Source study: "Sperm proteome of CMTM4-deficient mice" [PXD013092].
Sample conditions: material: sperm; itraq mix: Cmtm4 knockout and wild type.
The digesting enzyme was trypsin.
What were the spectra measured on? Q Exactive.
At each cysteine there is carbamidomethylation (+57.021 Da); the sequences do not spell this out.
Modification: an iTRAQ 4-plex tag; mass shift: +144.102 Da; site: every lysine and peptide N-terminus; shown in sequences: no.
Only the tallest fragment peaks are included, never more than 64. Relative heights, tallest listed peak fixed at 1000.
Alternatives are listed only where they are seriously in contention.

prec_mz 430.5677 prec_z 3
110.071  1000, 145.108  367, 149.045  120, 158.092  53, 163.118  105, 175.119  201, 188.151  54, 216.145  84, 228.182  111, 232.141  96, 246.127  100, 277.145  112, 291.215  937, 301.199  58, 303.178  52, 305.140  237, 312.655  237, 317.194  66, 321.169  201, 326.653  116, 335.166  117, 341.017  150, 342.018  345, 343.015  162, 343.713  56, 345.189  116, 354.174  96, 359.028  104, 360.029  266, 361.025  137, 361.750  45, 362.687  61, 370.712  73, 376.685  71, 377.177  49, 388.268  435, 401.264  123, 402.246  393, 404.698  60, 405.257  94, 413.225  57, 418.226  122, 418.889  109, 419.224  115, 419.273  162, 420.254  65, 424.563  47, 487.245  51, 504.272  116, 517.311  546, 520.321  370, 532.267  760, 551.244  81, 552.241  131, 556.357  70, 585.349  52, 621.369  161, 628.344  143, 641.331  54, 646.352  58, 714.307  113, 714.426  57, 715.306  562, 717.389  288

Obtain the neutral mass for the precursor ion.
1288.681 Da, i.e. (m/z − 1.00728) × 3.

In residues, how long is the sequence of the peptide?
It contains 8 residues.

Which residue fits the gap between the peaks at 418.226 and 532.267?
Delta = 114.041; match: asparagine (N) (residue mass 114.043).

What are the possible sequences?
CLNHTTQK
Confidence: 99%

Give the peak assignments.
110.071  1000 [imm H], 145.108  367 [cleaved tag], 149.045  120 [?], 158.092  53 [?], 163.118  105 [?], 175.119  201 [?], 188.151  54 [?], 216.145  84 [?], 228.182  111 [?], 232.141  96 [?], 246.127  100 [?], 277.145  112 [a(1)+], 291.215  937 [y(1)+], 301.199  58 [?], 303.178  52 [?], 305.140  237 [b(1)+], 312.655  237 [?], 317.194  66 [?], 321.169  201 [?], 326.653  116 [b(4)-NH3++], 335.166  117 [b(4)++], 341.017  150 [?], 342.018  345 [?], 343.015  162 [?], 343.713  56 [?], 345.189  116 [?], 354.174  96 [?], 359.028  104 [?], 360.029  266 [?], 361.025  137 [?], 361.750  45 [?], 362.687  61 [?], 370.712  73 [y(5)-H2O++], 376.685  71 [b(5)-H2O++], 377.177  49 [b(5)-NH3++], 388.268  435 [?], 401.264  123 [y(2)-H2O+], 402.246  393 [y(2)-NH3+], 404.698  60 [?], 405.257  94 [?], 413.225  57 [?], 418.226  122 [b(2)+], 418.889  109 [?], 419.224  115 [?], 419.273  162 [y(2)+], 420.254  65 [?], 424.563  47 [parent-H2O+++], 487.245  51 [?], 504.272  116 [a(3)+], 517.311  546 [?], 520.321  370 [y(3)+], 532.267  760 [b(3)+], 551.244  81 [?], 552.241  131 [?], 556.357  70 [?], 585.349  52 [?], 621.369  161 [y(4)+], 628.344  143 [?], 641.331  54 [?], 646.352  58 [?], 714.307  113 [?], 714.426  57 [?], 715.306  562 [?], 717.389  288 [?]

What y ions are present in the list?
y1, y2, y3 and y4.